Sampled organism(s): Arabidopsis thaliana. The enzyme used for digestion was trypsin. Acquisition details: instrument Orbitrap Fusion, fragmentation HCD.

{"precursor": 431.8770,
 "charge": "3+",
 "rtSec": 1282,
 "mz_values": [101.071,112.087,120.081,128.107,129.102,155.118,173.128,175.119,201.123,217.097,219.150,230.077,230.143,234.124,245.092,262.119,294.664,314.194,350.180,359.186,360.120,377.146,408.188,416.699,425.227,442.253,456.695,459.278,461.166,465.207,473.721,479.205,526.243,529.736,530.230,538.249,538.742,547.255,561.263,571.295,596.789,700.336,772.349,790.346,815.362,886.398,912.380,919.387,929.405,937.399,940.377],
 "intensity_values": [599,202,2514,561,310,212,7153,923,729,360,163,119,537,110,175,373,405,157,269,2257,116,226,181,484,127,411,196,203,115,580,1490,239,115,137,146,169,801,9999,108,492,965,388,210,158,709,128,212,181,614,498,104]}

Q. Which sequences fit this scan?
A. TVFNDEEQRR (confidence 99%)

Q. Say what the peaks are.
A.
547.255  y8^2+
173.128  a2
120.081  imm F
359.186  y5^2+
473.721  y7^2+
596.789  y9^2+
175.119  y1
538.742  y8-NH3^2+
201.123  b2
815.362  y6-NH3
929.405  y7-NH3
101.071  imm Q
465.207  y7-NH3^2+
230.143  y3^2+
571.295  y4-NH3
416.699  y6^2+
442.253  y3-NH3
294.664  y4^2+
700.336  y5-NH3
262.119  int(FN)
350.180  y5-H2O^2+
377.146  int(FND)
459.278  y3
112.087  imm R-NH3
408.188  y6-NH3^2+
538.249  y8-H2O^2+
314.194  y2-NH3
230.077  int(ND)
234.124  int(FN-CO)

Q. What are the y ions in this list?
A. y1, y3, y4, y5, y6, y7, y8 and y9.